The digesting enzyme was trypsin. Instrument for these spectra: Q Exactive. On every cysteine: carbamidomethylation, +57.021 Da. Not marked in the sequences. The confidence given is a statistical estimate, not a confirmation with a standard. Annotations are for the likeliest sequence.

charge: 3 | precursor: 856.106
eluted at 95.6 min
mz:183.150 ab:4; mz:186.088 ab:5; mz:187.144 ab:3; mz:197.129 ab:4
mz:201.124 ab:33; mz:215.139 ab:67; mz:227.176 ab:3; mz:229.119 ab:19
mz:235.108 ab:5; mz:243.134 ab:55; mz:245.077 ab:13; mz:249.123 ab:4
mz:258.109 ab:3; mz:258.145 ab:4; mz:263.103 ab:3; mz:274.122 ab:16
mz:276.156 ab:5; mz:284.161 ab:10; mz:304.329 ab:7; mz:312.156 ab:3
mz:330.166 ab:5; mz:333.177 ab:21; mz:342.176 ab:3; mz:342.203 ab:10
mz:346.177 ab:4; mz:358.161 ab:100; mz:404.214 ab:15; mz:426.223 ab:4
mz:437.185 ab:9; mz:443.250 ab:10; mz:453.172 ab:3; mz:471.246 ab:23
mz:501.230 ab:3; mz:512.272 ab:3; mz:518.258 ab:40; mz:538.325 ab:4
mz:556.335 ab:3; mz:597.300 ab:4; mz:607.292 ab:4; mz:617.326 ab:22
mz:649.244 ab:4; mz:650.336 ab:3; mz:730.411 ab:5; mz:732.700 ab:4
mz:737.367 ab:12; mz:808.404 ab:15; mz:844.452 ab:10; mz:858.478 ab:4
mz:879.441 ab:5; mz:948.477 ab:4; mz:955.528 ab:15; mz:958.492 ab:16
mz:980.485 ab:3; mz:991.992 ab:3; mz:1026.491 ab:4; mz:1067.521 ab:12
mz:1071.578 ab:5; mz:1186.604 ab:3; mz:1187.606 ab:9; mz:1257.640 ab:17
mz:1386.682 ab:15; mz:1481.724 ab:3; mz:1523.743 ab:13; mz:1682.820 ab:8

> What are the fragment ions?
* 276.156 = y2+
* 333.177 = y3+
* 404.214 = y4+
* 518.258 = y5+
* 617.326 = y6+
* 730.411 = y7+
* 844.452 = y8+
* 958.492 = y9+
* 1071.578 = y10+
* 1186.604 = y11+
* 1257.640 = y12+
* 1386.682 = y13+
* 1523.743 = y14+
* 948.477 = y18++
* 991.992 = y19++
* 243.134 = b2+
* 358.161 = b3+
* 471.246 = b4+
* 258.145 = y2-H2O+
* 501.230 = y5-NH3+
* 215.139 = a2+
* 330.166 = a3+
* 443.250 = a4+
* 186.088 = NA internal
* 201.124 = LS internal
* 227.176 = LL internal
* 229.119 = DL internal
* 245.077 = ED internal
* 258.109 = AGE internal
* 342.176 = LNN internal
* 342.203 = DLL internal
* 453.172 = HEAD internal

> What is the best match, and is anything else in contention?
IEDLLSTLSAHEADLNNLVNAGEK
ID confidence: 0.99
Also possible: none in contention

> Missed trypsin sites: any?
The peptide contains none.

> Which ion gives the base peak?
The ion b3+ accounts for m/z 358.161: the first 3 residues (IED), charge 1+.

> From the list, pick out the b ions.
b2, b3 and b4.

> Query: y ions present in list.
y2, y3, y4, y5, y6, y7, y8, y9, y10, y11, y12, y13, y14, y18 and y19.